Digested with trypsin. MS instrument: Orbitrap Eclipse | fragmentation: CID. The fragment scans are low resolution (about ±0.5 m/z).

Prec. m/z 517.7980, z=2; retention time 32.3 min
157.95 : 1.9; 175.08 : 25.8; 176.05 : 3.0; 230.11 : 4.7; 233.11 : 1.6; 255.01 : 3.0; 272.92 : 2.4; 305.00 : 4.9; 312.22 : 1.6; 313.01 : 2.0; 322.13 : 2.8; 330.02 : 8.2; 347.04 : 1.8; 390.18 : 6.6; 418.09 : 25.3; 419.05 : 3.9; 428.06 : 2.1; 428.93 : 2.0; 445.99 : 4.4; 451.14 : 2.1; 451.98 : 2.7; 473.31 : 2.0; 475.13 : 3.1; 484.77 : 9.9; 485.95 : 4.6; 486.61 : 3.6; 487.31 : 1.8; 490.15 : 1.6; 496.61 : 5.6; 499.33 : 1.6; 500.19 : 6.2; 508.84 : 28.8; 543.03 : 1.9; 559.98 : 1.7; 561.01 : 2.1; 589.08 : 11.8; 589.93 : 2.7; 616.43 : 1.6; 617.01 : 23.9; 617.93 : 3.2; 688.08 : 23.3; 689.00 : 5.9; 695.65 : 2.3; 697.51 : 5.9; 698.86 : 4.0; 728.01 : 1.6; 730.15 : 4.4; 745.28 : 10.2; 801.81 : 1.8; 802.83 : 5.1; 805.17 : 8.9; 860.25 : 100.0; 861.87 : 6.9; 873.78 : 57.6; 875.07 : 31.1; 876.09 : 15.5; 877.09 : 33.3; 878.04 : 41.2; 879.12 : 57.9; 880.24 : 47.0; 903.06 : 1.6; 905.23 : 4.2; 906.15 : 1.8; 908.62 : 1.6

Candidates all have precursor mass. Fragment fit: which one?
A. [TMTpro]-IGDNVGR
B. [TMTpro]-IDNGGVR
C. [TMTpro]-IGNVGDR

Candidate C: [TMTpro]-IGNVGDR. The counts of b and y ions that match are 7 for A, 4 for B and 11 for C.

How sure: 99%
Explained peaks: 175.08 -> y1, 272.92 -> y2-NH3, 330.02 -> y3-NH3, 390.18 -> a1, 418.09 -> b1, 419.05 -> b1 isotope, 428.06 -> y4-H2O, 445.99 -> y4, 475.13 -> b2, 508.84 -> precursor-H2O^2+, 589.08 -> b3, 589.93 -> b3 isotope, 617.01 -> y6, 617.93 -> y6 isotope, 688.08 -> b4, 689.00 -> b4 isotope, 745.28 -> b5, 860.25 -> b6